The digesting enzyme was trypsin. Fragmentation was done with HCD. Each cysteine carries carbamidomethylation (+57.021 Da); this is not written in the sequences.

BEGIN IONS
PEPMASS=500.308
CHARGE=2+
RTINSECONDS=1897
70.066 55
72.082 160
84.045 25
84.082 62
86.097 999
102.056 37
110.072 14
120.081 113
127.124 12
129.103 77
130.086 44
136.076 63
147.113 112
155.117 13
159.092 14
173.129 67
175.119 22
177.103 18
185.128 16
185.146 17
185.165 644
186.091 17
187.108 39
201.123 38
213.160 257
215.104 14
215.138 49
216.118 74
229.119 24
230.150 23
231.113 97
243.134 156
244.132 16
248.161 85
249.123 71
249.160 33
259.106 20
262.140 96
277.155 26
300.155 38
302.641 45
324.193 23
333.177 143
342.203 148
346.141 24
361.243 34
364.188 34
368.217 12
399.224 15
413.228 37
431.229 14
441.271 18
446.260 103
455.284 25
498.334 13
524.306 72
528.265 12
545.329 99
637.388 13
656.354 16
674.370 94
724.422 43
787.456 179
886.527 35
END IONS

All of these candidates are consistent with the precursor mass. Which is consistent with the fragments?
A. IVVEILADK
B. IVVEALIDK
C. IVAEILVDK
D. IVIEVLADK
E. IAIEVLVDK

Option: D; peptide: IVIEVLADK. The b and y ions that match come to 8 for A, 6 for B, 5 for C, 10 for D and 4 for E.

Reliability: confident, 99%
Fragment matches: L/I immonium (86.097), a2 (185.165), b2 (213.160), y7 (787.456), V immonium (72.082), internal IE (243.134), internal VIE (342.203), y3 (333.177), y1 (147.113), y4 (446.260), y5 (545.329), y2 (262.140), y6 (674.370), y1-H2O (129.103), K-NH3 immonium (84.082), internal IE-CO (215.138), y1-NH3 (130.086), internal EV-CO (201.123), internal LAD (300.155), E immonium (102.056), y8 (886.527), b4 (455.284), E-H2O immonium (84.045), internal EV (229.119), internal VIE-H2O (324.193), internal VIEV (441.271), internal LA (185.128), y2-H2O (244.132), internal VLAD (399.224)